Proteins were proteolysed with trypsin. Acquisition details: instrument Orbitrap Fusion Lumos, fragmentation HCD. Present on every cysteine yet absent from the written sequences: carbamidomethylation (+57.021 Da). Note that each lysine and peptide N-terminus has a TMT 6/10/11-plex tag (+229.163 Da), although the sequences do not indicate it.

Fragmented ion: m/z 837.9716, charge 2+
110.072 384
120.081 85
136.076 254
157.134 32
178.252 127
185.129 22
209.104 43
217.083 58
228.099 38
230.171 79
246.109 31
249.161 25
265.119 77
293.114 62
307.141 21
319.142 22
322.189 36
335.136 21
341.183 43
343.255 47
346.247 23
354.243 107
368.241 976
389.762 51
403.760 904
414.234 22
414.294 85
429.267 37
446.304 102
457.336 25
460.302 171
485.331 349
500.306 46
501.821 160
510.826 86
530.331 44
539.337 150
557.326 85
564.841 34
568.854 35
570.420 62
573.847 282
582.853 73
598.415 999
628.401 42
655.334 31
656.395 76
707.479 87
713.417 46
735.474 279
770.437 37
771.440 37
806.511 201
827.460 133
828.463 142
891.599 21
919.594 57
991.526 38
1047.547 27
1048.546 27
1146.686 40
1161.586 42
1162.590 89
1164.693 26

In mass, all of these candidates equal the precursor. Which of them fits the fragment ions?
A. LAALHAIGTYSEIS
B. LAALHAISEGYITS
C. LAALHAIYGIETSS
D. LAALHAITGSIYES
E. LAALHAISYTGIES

D, that is, LAALHAITGSIYES.

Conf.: 99%
Fragment matches: immonium H at 110.072 | immonium Y at 136.076 | int AL-CO at 157.134 | int AL at 185.129 | int HA at 209.104 | y2-H2O+ at 217.083 | int TGS-H2O at 228.099 | cleaved tag at 230.171 | int TGS at 246.109 | int YE-CO at 265.119 | int YE at 293.114 | int ALH at 322.189 | b1+ at 343.255 | b2+ at 414.294 | a3+ at 457.336 | b7++ at 460.302 | b3+ at 485.331 | b8-H2O++ at 501.821 | b8++ at 510.826 | b9-H2O++ at 530.331 | b9++ at 539.337 | a4+ at 570.420 | b10-H2O++ at 573.847 | b10++ at 582.853 | b4+ at 598.415 | a5+ at 707.479 | b5+ at 735.474 | b6+ at 806.511 | a7+ at 891.599 | b7+ at 919.594 | b10-H2O+ at 1146.686 | b10+ at 1164.693